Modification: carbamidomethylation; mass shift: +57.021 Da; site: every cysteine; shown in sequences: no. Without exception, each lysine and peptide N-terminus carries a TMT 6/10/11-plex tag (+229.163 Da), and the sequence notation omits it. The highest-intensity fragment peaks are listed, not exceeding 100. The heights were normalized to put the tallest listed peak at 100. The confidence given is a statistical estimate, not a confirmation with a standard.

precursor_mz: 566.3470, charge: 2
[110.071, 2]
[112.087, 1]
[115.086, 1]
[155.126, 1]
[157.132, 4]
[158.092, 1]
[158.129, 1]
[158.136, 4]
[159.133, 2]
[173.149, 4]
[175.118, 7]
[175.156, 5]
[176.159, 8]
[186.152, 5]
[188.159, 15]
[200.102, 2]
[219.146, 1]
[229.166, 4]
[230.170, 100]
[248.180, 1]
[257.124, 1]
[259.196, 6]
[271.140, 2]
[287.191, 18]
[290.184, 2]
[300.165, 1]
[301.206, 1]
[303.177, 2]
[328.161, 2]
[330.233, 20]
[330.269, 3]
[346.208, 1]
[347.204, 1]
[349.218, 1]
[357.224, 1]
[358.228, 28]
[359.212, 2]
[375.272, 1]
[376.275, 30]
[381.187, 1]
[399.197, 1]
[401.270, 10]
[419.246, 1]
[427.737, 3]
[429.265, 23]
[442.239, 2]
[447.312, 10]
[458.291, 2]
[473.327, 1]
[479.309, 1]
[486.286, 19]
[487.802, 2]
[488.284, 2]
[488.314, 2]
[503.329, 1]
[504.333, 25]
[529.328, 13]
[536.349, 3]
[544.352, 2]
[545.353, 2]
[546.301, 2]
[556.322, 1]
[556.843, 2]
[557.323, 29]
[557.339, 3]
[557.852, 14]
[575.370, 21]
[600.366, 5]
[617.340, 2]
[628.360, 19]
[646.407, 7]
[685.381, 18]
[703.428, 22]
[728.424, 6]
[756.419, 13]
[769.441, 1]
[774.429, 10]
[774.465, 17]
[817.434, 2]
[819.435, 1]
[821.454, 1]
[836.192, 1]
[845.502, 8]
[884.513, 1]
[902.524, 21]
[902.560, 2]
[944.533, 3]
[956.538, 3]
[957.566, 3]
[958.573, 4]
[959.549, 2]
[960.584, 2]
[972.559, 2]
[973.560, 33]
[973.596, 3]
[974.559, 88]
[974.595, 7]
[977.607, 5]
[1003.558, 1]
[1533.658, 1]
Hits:
1) GAAGAAGAK - 0.99
Elemental formula: C43[13C]8H88N12[15N]2O14
Error: -1.7 ppm
Explained intensity: 59%
Cleavages seen: 8 of 8
Organism: Homo sapiens
Neutral mass: 1130.679 Da
Order taken from the database: none
Fragment annotation:
230.170 → tag ion
376.275 → y1
557.323 → b5
358.228 → b2
504.333 → y3
429.265 → b3
703.428 → y6
575.370 → y4
330.233 → a2
628.360 → b6
486.286 → b4
685.381 → b7
287.191 → b1
774.465 → y7
756.419 → b8
529.328 → a5
447.312 → y2
401.270 → a3
845.502 → y8
646.407 → y5
728.424 → a8
259.196 → a1
600.366 → a6
557.339 → precursor-H2O 2+
458.291 → a4
200.102 → internal-AAG
271.140 → internal-AAGA
257.124 → internal-GAAG

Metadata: The sample analysed here came from Homo sapiens. Experimental condition: strain: SK-N-SH; material: cells; extract: streptavidin enrichment of probe-labelled proteins, tryptic peptides; fraction: fraction 3. Protease for the digest: trypsin. Acquisition details: instrument Orbitrap Fusion, fragmentation HCD.